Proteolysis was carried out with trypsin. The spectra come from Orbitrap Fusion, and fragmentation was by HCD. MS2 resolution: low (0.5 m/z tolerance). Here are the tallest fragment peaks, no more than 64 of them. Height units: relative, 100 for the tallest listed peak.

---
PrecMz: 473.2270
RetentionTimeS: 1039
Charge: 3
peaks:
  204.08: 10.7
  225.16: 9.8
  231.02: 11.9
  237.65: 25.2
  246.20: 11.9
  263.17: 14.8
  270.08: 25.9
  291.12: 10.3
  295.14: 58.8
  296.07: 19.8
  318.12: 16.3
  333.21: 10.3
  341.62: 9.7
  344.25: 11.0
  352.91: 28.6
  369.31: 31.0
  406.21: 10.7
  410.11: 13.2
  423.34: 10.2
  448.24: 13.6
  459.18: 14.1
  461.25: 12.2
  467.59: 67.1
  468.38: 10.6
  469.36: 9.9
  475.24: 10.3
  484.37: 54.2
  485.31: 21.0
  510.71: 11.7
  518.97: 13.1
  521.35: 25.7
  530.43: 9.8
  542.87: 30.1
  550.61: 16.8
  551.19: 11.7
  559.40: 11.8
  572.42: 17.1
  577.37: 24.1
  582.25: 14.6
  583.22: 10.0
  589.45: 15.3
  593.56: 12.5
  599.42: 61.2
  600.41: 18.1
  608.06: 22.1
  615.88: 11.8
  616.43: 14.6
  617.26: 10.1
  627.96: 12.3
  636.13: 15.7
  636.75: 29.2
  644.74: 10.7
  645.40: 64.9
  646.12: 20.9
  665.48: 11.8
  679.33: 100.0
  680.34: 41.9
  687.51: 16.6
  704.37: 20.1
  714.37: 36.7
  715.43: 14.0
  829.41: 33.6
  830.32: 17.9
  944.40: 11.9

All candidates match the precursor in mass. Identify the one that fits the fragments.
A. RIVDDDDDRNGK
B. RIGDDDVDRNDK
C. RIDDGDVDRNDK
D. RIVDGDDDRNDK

Answer: A, RIVDDDDDRNGK. How many b and y ions match? 19 for A, 3 for B, 3 for C and 6 for D.

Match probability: 0.99
Labelled peaks: 599.42 is b5+, 295.14 is y5++, 484.37 is b4+, 714.37 is b6+, 829.41 is b7+, 369.31 is b3+, 352.91 is y6++, 608.06 is b10++, 485.31 is b4+ M+1, 704.37 is y6+, 600.41 is b5+ M+1, 830.32 is b7+ M+1, 318.12 is y3+, 589.45 is y5+, 715.43 is b6+ M+1, 944.40 is b8+, 204.08 is y2+